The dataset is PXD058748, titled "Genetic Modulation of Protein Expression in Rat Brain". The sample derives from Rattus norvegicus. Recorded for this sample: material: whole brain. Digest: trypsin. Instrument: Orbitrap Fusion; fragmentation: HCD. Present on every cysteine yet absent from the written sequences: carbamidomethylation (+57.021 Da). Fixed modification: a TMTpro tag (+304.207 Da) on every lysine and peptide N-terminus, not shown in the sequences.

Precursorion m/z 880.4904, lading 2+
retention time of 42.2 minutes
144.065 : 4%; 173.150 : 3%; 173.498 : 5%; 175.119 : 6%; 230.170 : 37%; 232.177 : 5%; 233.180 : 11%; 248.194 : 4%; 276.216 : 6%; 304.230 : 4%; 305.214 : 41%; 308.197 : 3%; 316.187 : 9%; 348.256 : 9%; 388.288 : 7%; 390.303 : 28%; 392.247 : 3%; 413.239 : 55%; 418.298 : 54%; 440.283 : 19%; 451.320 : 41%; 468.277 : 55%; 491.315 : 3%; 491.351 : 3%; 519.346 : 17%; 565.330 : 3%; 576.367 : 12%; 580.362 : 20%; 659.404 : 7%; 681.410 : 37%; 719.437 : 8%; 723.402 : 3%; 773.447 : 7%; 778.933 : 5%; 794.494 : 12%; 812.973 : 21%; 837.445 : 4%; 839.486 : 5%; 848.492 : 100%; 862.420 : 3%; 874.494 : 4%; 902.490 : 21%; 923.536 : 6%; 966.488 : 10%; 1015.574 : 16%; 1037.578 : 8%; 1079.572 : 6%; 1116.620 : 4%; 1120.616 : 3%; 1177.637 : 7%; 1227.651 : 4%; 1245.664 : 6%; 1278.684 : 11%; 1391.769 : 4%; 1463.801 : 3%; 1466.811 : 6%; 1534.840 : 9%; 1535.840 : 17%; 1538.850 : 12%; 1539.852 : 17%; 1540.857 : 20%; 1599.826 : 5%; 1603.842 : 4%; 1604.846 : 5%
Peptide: LTGM(+15.99)NEITEK [confident]
Modified residues: oxidation on M4; Error: -1.2 ppm; Bonds covered: 9 of 9; Order not shown by the fragments: none
Assignments: {"305.214": "tag ion", "390.303": "a1", "418.298": "b1", "451.320": "y1", "491.351": "a2", "519.346": "b2", "576.367": "b3", "580.362": "y2", "659.404": "b4-CH4SO", "681.410": "y3", "723.402": "b4", "773.447": "b5-CH4SO", "794.494": "y4", "837.445": "b5", "848.492": "precursor-CH4SO²⁺", "902.490": "b6-CH4SO", "923.536": "y5", "966.488": "b6", "1015.574": "b7-CH4SO", "1037.578": "y6", "1079.572": "b7", "1116.620": "b8-CH4SO", "1120.616": "y7-CH4SO", "1177.637": "y8-CH4SO", "1245.664": "b9-CH4SO", "1278.684": "y9-CH4SO"}